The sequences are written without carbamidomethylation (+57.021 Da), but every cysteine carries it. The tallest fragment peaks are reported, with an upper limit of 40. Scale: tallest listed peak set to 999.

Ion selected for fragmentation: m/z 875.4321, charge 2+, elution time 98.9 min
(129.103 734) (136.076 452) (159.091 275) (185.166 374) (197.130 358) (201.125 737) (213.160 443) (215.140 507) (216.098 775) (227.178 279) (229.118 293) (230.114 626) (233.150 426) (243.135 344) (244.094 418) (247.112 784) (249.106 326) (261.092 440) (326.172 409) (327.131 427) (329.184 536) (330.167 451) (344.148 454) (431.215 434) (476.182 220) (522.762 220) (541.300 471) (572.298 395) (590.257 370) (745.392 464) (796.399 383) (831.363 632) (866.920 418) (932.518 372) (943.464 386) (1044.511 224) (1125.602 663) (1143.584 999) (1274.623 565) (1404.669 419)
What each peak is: y2 +TL = 233.15 | b7 = 796.40 | b8 +F = 943.46 | b9 +T = 1044.51 | b9²⁺ = 522.76 | b10 +V = 1143.58 | b10²⁺ = 572.30 | b11 +M = 1274.62 | y2-H2O = 215.14 | y3-H2O = 329.18 | y3-NH3 = 330.17 | y5-NH3 = 590.26 | precursor-NH3²⁺ = 866.92 | int(MENT) = 476.18
Proposed sequence: TKHENSVFTVMENTL
ID confidence: fairly confident
Formula: C75H120N20O26S
Calculated monoisotopic mass: 1748.8403 Da
Error: +5.3 ppm
Share of listed intensity explained: 33%
Bonds covered: 6 of 14
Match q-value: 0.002
Measured neutral mass: 1748.850 Da
Specificity: one end was not made by the enzyme
Order taken from the database: T1-V7, E12-N13, T14-L15

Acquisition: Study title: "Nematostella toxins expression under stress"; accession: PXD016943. The sample is from Nematostella vectensis. Conditions of this sample: material: whole polyps (3 females pooled); strain: North Carolina population; treatment: control (20 °C, normal conditions). The digest was prepared with trypsin. Acquisition: HCD on Q Exactive.